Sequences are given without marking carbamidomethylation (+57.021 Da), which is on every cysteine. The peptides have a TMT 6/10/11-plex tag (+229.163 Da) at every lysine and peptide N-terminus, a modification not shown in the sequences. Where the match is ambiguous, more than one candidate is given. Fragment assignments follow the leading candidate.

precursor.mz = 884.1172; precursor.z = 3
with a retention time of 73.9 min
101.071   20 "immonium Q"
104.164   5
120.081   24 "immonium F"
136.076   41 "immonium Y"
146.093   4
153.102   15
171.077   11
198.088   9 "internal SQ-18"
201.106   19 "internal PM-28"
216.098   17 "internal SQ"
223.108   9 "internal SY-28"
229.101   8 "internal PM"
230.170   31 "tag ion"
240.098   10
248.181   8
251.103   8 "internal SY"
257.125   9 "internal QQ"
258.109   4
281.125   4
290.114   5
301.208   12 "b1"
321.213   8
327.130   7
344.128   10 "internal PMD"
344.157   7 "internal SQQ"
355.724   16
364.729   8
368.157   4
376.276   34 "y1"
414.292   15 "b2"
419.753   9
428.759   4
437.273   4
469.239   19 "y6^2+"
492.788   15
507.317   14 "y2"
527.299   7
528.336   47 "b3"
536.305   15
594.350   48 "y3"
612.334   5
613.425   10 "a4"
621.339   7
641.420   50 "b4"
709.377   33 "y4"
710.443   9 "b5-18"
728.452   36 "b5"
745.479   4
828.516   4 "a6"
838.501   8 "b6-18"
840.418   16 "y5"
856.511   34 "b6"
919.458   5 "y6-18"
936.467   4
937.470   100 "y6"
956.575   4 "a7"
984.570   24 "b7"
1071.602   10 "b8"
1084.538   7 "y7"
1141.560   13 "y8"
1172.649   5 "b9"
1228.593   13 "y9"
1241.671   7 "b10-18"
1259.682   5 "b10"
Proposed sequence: AINISQQSTSYSGFPMDSMK - high
Elemental formula: C109[13C]8H186N26[15N]2O37S2
Precursor mass error: +4.3 ppm
Explained intensity: 81%
Backbone bonds with an ion: 19 of 19
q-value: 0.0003
Protein: Keratin 8 (krt8, I3JRI8)
Residues: 429-448
Residues the ladder does not order: none

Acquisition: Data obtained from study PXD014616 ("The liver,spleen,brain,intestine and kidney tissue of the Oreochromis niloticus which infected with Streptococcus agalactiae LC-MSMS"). Sample species: Oreochromis niloticus niloticus. Sample conditions: fraction: 5. Proteolysis was carried out with trypsin. Fragment spectra were generated by HCD and measured on Q Exactive.